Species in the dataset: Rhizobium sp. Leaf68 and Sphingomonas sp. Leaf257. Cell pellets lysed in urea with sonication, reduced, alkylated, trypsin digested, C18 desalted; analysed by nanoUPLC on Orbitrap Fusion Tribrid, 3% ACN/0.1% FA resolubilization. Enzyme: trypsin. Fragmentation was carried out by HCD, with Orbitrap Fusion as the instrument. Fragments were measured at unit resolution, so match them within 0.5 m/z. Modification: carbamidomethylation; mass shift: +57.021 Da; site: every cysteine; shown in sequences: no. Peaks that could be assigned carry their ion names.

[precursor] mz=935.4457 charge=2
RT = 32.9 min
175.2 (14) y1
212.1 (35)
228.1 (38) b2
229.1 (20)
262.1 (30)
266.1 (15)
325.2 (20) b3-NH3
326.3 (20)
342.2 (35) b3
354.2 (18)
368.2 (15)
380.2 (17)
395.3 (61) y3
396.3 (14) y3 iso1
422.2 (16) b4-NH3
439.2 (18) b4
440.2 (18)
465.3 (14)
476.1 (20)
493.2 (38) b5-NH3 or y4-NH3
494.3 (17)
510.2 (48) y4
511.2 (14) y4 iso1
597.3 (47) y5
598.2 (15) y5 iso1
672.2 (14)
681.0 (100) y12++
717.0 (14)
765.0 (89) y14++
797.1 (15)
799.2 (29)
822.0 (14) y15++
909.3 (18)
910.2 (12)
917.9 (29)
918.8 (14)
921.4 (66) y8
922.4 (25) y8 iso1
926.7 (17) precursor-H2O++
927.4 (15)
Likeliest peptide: INNPAPNNNPNISN(+0.98)GYR (0.95)
Modifications: deamidation on N14; Explained intensity: 63%; Bond coverage: 9 of 16